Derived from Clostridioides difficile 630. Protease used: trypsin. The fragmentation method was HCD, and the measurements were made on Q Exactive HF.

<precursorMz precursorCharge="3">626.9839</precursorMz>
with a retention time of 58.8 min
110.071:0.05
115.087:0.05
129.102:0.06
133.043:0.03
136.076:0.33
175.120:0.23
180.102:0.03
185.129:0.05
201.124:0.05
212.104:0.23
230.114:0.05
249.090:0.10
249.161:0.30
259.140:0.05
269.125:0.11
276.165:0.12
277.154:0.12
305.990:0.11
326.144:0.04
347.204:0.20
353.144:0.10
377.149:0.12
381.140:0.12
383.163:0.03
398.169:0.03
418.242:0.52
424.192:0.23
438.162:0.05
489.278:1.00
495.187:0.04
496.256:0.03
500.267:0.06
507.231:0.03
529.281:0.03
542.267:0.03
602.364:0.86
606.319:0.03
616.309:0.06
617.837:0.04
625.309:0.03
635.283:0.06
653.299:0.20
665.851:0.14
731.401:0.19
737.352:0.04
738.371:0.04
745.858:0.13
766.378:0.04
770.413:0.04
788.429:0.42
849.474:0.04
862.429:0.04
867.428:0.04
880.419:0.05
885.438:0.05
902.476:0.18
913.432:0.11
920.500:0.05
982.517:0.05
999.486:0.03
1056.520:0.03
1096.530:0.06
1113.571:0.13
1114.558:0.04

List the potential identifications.
YIM[+15.9949]TQLGGPNGELAAATR
Confidence: 99%

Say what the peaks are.
136.076 → immonium Y
175.120 → y1
185.129 → int LA
212.104 → int PN
230.114 → int TQ
249.090 → int M[+15.9949]T
249.161 → a2
259.140 → b2-H2O
269.125 → int GPN
276.165 → y2
277.154 → b2
326.144 → int GGPN
347.204 → y3
377.149 → int M[+15.9949]TQ
398.169 → int PNGE
418.242 → y4
424.192 → b3
489.278 → y5
500.267 → y10++
507.231 → b4-H2O
602.364 → y6
635.283 → b5-H2O
653.299 → b5
731.401 → y7
766.378 → b6
770.413 → y8-H2O
788.429 → y8
880.419 → b8
885.438 → y9-NH3
902.476 → y9
1096.530 → y12-NH3
1113.571 → y12

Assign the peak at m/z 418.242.
What appears at m/z 418.242 is y4, namely the last 4 residues (AATR), charge 1+.